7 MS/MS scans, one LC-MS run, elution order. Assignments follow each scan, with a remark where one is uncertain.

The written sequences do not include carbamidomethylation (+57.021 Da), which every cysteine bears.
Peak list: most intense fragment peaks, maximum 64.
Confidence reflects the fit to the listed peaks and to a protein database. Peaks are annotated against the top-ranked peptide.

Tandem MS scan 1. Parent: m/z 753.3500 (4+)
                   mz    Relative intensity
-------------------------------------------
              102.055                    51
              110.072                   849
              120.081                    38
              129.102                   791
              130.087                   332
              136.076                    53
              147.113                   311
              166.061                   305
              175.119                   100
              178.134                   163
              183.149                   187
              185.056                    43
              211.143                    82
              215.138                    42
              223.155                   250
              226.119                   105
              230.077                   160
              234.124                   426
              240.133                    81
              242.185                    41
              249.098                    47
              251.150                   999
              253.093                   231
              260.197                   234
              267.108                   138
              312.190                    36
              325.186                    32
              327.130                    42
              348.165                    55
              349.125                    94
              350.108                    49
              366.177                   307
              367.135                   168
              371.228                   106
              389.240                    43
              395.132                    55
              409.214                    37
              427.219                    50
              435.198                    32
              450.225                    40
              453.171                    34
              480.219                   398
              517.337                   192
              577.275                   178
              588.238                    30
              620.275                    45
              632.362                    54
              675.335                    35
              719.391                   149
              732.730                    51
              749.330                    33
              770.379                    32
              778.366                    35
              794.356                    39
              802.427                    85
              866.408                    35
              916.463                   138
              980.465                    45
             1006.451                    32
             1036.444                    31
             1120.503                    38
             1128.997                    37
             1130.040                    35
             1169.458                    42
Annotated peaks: 147.11 is y1, 260.20 is y2, 389.24 is y3, 517.34 is y4, 632.36 is y5, 719.39 is y6, 980.47 is y8, 251.15 is b2, 366.18 is b3, 480.22 is b4, 577.28 is b5, 620.28 is b16+++, 129.10 is y1-H2O, 130.09 is y1-NH3, 242.19 is y2-H2O, 371.23 is y3-H2O, 802.43 is y7-CH4SO, 794.36 is y14-NH3++, 348.17 is b3-H2O, 223.16 is a2, 183.15 is internal PL-CO, 211.14 is internal PL, 215.14 is internal LT, 230.08 is internal DN, 249.10 is internal EH-H2O, 253.09 is internal HD, 267.11 is internal EH, 312.19 is internal PLT, 325.19 is internal NPL, 327.13 is internal DNP, 367.14 is internal HDN, 427.22 is internal PLTD, 453.17 is internal HEAD, 102.06 is Imm-E, 110.07 is Imm-H
Top candidate: LHDNPLTDENKEHEADTANM(+15.99)SDKELK
Assignment confidence: 90%
Other contenders: none
Mass error: +2.9 ppm

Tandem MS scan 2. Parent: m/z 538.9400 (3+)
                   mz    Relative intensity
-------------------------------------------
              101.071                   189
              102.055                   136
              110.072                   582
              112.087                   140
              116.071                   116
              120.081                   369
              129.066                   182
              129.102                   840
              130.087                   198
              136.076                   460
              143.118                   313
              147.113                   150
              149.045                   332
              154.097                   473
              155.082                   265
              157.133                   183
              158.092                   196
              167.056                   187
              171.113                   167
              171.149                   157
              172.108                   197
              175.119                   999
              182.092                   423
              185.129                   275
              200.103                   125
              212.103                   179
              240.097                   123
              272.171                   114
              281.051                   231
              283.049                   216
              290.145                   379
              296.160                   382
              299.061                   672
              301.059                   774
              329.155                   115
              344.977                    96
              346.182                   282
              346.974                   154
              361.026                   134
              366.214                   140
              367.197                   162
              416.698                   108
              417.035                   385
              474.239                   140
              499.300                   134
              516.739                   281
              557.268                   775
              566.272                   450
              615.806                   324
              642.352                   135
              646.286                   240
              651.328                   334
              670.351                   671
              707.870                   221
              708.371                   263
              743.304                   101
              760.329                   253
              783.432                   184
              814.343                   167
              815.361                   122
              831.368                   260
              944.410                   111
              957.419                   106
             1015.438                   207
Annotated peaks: 175.12 is y1, 290.15 is y2, 416.70 is y6++, 516.74 is y8++, 566.27 is y9++, 615.81 is y10++, 651.33 is y11++, 707.87 is y12++, 200.10 is b2, 158.09 is y1-NH3, 815.36 is y6-NH3, 944.41 is y7-NH3, 1015.44 is y8-NH3, 557.27 is y9-H2O++, 182.09 is b2-H2O, 296.16 is b3-NH3, 366.21 is b4-H2O, 367.20 is b4-NH3, 101.07 is a1, 172.11 is a2, 102.06 is Imm-E, 112.09 is Imm-R-NH3, 708.37 is y12++ isotope
Top candidate: QALAVVAEQEREDR via the M+1 peak
Assignment confidence: 90%
Other contenders: none

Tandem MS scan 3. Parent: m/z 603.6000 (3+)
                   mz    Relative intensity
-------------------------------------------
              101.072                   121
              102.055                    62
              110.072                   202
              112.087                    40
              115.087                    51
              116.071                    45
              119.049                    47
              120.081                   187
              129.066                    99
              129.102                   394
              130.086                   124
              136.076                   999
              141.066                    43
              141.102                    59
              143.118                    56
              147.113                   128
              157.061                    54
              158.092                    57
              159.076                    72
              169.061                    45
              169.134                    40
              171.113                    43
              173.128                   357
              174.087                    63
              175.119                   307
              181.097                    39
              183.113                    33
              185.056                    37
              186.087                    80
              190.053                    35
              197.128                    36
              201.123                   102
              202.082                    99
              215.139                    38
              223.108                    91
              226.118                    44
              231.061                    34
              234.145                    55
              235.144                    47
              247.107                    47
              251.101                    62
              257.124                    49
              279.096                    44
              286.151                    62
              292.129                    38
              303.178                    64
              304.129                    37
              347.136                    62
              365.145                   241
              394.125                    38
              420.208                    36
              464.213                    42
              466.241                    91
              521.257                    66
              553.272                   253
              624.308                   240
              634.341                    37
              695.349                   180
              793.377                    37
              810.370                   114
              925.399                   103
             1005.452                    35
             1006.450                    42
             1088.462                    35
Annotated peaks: 175.12 is y1, 303.18 is y2, 466.24 is y3, 553.27 is y4, 624.31 is y5, 695.35 is y6, 810.37 is y7, 925.40 is y8, 1088.46 is y9, 202.08 is b2, 365.15 is b3, 464.21 is b4, 158.09 is y1-NH3, 286.15 is y2-NH3, 185.06 is b2-NH3, 347.14 is b3-H2O, 174.09 is a2, 129.07 is internal AG, 141.07 is internal AS-H2O, 143.12 is internal VA-CO, 159.08 is internal AS, 171.11 is internal VA, 186.09 is internal GQ, 223.11 is internal SY-CO, 231.06 is internal DD, 251.10 is internal SY, 257.12 is internal AGQ, 279.10 is internal YD, 292.13 is internal QY, 394.13 is internal YDD, 101.07 is Imm-Q, 112.09 is Imm-R-NH3, 136.08 is Imm-Y
Top candidate: NSYVAGQYDDAASYQR via the M+1 peak
Assignment confidence: 85%
Other contenders: none

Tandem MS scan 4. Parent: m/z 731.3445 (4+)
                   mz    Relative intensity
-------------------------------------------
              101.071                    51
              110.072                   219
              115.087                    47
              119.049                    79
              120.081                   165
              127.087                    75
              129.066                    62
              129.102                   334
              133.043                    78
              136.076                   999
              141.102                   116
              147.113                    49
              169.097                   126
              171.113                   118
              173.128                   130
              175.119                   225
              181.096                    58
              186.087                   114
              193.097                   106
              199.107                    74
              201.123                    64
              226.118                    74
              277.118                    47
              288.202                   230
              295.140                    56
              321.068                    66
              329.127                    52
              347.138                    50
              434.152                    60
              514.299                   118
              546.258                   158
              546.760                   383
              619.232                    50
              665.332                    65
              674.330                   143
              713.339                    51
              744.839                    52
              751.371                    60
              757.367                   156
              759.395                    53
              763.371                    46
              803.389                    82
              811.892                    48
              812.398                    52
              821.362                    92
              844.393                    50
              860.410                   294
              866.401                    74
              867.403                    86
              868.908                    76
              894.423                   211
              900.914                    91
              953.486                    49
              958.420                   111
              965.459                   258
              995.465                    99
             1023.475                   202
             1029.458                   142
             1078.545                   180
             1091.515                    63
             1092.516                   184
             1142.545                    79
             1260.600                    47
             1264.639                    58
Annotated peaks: 175.12 is y1, 288.20 is y2, 514.30 is y4, 674.33 is y5, 821.36 is y6, 958.42 is y7, 1029.46 is y8, 1142.55 is y9, 744.84 is y12++, 900.91 is y16++, 803.39 is b7, 860.41 is b8, 1023.48 is b9, 757.37 is y6-CH4SO, 894.42 is y7-CH4SO, 965.46 is y8-CH4SO, 1078.55 is y9-CH4SO, 1264.64 is y11-CH4SO, 868.91 is y16-CH4SO++, 193.10 is b3-NH3++, 101.07 is internal GA-CO, 129.07 is internal GA, 171.11 is internal IG, 181.10 is internal PT-H2O, 186.09 is internal GAG, 199.11 is internal PT, 321.07 is internal CC, 329.13 is internal CSV-H2O, 347.14 is internal CSV, 434.15 is internal ICC, 110.07 is Imm-H, 133.04 is Imm-C(cam), 136.08 is Imm-Y
Top candidate: KICCIGAGYVGGPTCSVIAHM(+15.99)CPEIR
Assignment confidence: 99%
Other contenders: none
Mass error: +0.4 ppm

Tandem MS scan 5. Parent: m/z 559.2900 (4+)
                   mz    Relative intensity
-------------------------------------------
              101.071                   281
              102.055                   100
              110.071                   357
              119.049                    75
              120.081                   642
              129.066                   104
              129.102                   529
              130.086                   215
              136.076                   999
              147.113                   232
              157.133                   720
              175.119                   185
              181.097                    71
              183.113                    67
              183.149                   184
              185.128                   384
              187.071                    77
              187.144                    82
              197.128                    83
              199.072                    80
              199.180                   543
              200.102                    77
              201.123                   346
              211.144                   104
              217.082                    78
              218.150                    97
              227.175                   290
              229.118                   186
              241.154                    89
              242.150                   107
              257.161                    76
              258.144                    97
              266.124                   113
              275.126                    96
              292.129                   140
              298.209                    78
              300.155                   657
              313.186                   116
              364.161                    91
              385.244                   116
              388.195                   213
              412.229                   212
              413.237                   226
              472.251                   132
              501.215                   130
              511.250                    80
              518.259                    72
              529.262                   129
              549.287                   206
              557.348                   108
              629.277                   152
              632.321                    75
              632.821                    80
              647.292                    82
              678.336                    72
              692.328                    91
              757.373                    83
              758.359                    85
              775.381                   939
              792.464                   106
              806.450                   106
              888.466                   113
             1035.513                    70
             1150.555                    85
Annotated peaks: 147.11 is y1, 412.23 is y3, 549.29 is y4, 678.34 is y5, 775.38 is y6, 388.20 is y6++, 888.47 is y7, 185.13 is b2, 313.19 is b3, 529.26 is b5, 692.33 is b6, 129.10 is y1-H2O, 130.09 is y1-NH3, 257.16 is y2-H2O, 258.14 is y2-NH3, 757.37 is y6-H2O, 758.36 is y6-NH3, 511.25 is b5-H2O, 1035.51 is b18-H2O++, 157.13 is a2, 183.15 is internal IP-CO, 187.07 is internal AD, 199.07 is internal SE-H2O, 199.18 is internal LL-CO, 200.10 is internal AQ, 201.12 is internal DI-CO, 211.14 is internal IP, 217.08 is internal SE, 227.18 is internal LL, 229.12 is internal DI, 266.12 is internal HQ, 275.13 is internal HH, 298.21 is internal LLA, 300.16 is internal LAD, 364.16 is internal PEH, 413.24 is internal LLAD, 629.28 is internal PEHHQ, 101.07 is Imm-Q, 102.06 is Imm-E, 110.07 is Imm-H, 136.08 is Imm-Y
Top candidate: LAQSEYQ(+0.98)LLADIIPEHHQK
Assignment confidence: 80%
Other contenders: LAQSEYQLLADIIPEHHQK via the M+1 peak - 15%
The extra dalton could be deamidation or an isotope peak.

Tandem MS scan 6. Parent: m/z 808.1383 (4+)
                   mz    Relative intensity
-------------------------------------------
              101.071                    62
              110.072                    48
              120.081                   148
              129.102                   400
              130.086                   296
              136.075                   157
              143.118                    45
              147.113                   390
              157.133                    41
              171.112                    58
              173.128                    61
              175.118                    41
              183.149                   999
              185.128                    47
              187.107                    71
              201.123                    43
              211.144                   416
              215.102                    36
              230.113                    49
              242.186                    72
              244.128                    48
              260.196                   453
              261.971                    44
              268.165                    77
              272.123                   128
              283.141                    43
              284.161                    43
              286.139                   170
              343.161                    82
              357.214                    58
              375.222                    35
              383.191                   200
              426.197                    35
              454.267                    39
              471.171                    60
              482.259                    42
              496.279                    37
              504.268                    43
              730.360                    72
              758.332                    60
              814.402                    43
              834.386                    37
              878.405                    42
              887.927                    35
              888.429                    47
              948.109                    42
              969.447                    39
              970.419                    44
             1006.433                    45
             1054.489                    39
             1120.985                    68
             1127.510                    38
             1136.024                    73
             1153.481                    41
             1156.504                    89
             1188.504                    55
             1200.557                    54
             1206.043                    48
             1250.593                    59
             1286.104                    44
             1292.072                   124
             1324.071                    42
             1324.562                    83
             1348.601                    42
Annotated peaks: 147.11 is y1, 260.20 is y2, 375.22 is y3, 504.27 is y4, 730.36 is y6, 969.45 is y25+++, 211.14 is b2, 496.28 is b5, 1250.59 is b22++, 129.10 is y1-H2O, 130.09 is y1-NH3, 242.19 is y2-H2O, 357.21 is y3-H2O, 244.13 is y4-NH3++, 183.15 is a2, 143.12 is internal IG-CO, 171.11 is internal IG, 187.11 is internal DV-CO, 215.10 is internal DV, 230.11 is internal TQ, 268.17 is internal PIG, 272.12 is internal GDV, 286.14 is internal IGD, 343.16 is internal GDVA, 383.19 is internal PIGD, 471.17 is internal PEED, 482.26 is internal PIGDV, 101.07 is Imm-Q, 120.08 is Imm-F, 136.08 is Imm-Y
Top candidate: LPIGDVATQYFADRDM(+15.99)FCAGRVPEEDLK
Assignment confidence: 90%
Other contenders: none
Mass error: +0.7 ppm

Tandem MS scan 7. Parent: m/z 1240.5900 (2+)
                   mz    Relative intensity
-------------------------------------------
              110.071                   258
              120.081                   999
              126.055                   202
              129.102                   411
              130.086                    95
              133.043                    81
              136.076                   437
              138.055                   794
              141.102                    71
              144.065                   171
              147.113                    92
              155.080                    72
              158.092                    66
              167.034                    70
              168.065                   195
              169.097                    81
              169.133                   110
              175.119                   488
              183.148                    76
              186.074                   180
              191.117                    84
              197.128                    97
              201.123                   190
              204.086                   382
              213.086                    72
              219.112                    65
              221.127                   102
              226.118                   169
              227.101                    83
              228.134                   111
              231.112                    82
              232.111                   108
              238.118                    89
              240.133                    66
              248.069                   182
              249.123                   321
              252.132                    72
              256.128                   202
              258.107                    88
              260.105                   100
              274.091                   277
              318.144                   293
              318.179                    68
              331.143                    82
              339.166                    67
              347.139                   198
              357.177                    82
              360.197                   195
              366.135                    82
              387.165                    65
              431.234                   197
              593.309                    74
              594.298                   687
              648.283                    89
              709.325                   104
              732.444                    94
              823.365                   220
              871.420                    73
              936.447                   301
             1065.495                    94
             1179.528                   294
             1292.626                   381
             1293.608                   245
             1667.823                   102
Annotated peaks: 175.12 is y1, 360.20 is y3, 431.23 is y4, 594.30 is y5, 709.33 is y6, 823.37 is y7, 936.45 is y8, 1065.50 is y9, 1179.53 is y10, 1292.63 is y11, 249.12 is b2, 158.09 is y1-NH3, 231.11 is b2-H2O, 318.14 is b3-H2O, 648.28 is b6-H2O, 221.13 is a2, 191.12 is internal AF-CO, 219.11 is internal AF, 228.13 is internal NI, 232.11 is internal CV-CO, 248.07 is internal SC, 260.11 is internal CV, 318.18 is internal VAF, 331.14 is internal CVA, 339.17 is internal LNE-H2O, 347.14 is internal SCV, 357.18 is internal LNE, 120.08 is Imm-F, 133.04 is Imm-C(cam), 136.08 is Imm-Y
Top candidate: FTSCVAFFNILNELNDYAGQR via the M+1 peak
Assignment confidence: 85%
Other contenders: FTSCVAFFN(+0.98)ILNELNDYAGQR - 5%
The extra dalton could be deamidation or an isotope peak.

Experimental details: The analysed material came from Homo sapiens. Digestion protease: trypsin. Fragmentation | HCD.